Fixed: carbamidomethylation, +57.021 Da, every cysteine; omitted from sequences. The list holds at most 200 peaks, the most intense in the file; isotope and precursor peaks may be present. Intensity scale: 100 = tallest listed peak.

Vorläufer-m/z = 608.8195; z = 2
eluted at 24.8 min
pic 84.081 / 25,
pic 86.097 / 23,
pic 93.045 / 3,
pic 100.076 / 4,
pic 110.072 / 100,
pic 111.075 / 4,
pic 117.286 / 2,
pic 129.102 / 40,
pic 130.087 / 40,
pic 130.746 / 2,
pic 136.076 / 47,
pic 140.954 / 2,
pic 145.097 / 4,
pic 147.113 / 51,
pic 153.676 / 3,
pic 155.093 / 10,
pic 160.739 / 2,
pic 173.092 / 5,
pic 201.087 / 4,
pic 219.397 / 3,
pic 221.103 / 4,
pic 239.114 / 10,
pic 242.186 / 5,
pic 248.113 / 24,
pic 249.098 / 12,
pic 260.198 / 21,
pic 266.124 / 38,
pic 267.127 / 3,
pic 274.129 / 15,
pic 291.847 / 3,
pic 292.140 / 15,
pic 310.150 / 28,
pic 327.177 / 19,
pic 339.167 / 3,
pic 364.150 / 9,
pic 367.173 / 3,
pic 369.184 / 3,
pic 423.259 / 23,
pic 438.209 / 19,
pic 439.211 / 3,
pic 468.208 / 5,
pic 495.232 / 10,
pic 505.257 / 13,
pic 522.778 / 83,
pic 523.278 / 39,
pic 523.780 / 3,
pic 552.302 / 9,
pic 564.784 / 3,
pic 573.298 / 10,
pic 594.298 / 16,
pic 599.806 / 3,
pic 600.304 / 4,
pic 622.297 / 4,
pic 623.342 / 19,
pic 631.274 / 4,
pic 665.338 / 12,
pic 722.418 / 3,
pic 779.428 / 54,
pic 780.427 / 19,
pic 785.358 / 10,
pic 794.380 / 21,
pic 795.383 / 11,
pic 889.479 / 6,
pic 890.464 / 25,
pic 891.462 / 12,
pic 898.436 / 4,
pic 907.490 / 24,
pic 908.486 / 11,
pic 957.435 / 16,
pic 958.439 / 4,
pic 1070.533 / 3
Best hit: ATHQGVAEYLK
Confidence: confident, 99%
Runners-up: none
Formula: C54H85N15O17
Calculated monoisotopic mass: 1215.6248 Da
Precursor mass error: -0.3 ppm
Intensity explained: 86%
Protein match: Alkyl hydroperoxide reductase C (ahpC, P21762)
Measured neutral mass: 1215.624 Da
Stretches of unproven order: none
Peak annotations: 147.113 [y1] | 260.198 [y2] | 423.259 [y3] | 552.302 [y4] | 623.342 [y5] | 722.418 [y6] | 779.428 [y7] | 907.490 [y8] | 522.778 [y9++] | 573.298 [y10++] | 173.092 [b2] | 310.150 [b3] | 438.209 [b4] | 495.232 [b5] | 594.298 [b6] | 665.338 [b7] | 794.380 [b8] | 957.435 [b9] | 1070.533 [b10] | 129.102 [y1-H2O] | 130.087 [y1-NH3] | 242.186 [y2-H2O] | 889.479 [y8-H2O] | 890.464 [y8-NH3] | 564.784 [y10-NH3++] | 292.140 [b3-H2O] | 239.114 [b5-H2O++] | 145.097 [a2] | 599.806 [parent-H2O++] | 600.304 [parent-NH3++] | 201.087 [int(AE)] | 266.124 [int(HQ)] | 364.150 [int(AEY)] | 367.173 [int(THQ)] | 84.081 [Imm-K-NH3] | 86.097 [Imm-L/I] | 110.072 [Imm-H] | 136.076 [Imm-Y] | 111.075 [Imm-H isotope] | 267.127 [int(HQ) isotope] | 439.211 [b4 isotope] | 523.278 [y9++ isotope] | 523.780 [y9++ 2nd isotope] | 780.427 [y7 isotope] | 795.383 [b8 isotope] | 891.462 [y8-NH3 isotope] | 908.486 [y8 isotope] | 958.439 [b9 isotope]

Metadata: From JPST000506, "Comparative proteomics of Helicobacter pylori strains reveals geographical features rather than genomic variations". Sample conditions: organism: Helicobacter pylori. The proteins had been digested by trypsin.